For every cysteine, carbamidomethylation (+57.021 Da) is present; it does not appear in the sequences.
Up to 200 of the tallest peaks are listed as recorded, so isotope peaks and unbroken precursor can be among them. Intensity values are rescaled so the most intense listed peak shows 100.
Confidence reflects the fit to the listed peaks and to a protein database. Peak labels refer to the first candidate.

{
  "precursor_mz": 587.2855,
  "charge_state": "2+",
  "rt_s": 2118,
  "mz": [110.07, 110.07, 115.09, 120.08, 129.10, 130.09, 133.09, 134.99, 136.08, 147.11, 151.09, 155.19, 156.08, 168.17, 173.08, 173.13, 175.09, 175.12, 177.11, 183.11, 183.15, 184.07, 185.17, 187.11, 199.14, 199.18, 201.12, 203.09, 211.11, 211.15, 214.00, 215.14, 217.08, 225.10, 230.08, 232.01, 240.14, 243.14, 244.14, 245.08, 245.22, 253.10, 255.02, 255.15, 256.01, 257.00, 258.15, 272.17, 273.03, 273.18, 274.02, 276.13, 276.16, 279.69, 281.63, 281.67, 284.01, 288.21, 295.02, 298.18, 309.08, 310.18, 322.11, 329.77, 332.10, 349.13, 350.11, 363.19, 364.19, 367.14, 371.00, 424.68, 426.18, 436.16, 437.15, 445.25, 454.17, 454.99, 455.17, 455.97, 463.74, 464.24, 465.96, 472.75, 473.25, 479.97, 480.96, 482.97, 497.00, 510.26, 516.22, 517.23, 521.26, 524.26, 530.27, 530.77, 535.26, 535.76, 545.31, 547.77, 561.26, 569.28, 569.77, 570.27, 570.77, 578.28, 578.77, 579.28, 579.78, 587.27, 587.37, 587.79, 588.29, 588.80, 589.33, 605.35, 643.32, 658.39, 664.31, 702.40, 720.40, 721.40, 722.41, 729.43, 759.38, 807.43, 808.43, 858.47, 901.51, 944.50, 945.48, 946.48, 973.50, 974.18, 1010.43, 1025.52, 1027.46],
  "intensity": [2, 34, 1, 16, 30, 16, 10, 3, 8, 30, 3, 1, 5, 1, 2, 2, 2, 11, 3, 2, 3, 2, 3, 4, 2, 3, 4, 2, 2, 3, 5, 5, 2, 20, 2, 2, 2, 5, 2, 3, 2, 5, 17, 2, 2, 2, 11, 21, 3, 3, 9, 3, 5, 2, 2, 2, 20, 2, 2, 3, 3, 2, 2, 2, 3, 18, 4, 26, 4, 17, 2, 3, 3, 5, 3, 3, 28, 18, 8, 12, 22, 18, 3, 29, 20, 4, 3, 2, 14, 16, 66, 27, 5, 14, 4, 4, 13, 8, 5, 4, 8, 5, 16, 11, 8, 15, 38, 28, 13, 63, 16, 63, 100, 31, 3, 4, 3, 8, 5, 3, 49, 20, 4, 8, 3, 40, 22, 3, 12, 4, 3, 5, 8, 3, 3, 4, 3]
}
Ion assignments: 147.11 y1 +K, 276.16 y2 +E, 363.19 y3 +S, 510.26 y4 +F, 720.40 y6 +PI, 807.43 y7 +S, 944.50 y8 +H, 472.75 y8(2+), 530.27 y9(2+) +D, 230.08 b2 +ND, 367.14 b3 +H, 454.17 b4 +S, 664.31 b6 +PI, 1027.46 b9 +FSE, 129.10 y1-H2O, 130.09 y1-NH3, 258.15 y2-H2O, 702.40 y6-H2O, 463.74 y8-H2O(2+), 521.26 y9-H2O(2+), 349.13 b3-H2O, 350.11 b3-NH3, 436.16 b4-H2O, 437.15 b4-NH3, 1010.43 b9-NH3, 426.18 a4, 578.28 p-H2O(2+), 578.77 p-NH3(2+), 183.15 int PI-CO, 211.15 int PI, 217.08 int SE, 225.10 int HS, 253.10 int DH, 298.18 int SPI, 445.25 int SPIF, 110.07 Imm-H, 120.08 Imm-F, 364.19 y3 iso1, 455.17 b4 iso1, 464.24 y8-H2O(2+) iso1, 473.25 y8(2+) iso1, 530.77 y9(2+) iso1, 579.28 p-NH3(2+) iso1, 579.78 p-NH3(2+) iso2, 721.40 y6 iso1, 722.41 y6 iso2, 808.43 y7 iso1
Best candidate: NDHSPIFSEK
Chance of being right: 0.99
Modifications: none | Elemental formula: C51H76N14O18 | Matched intensity: 45% | Bond coverage: 8 of 9 | Taxon: Homo sapiens | Observed mass: 1172.556 Da | Order not fixed by the main ion series: P5-I6

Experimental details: Origin (species): Homo sapiens. Fragmentation method: HCD.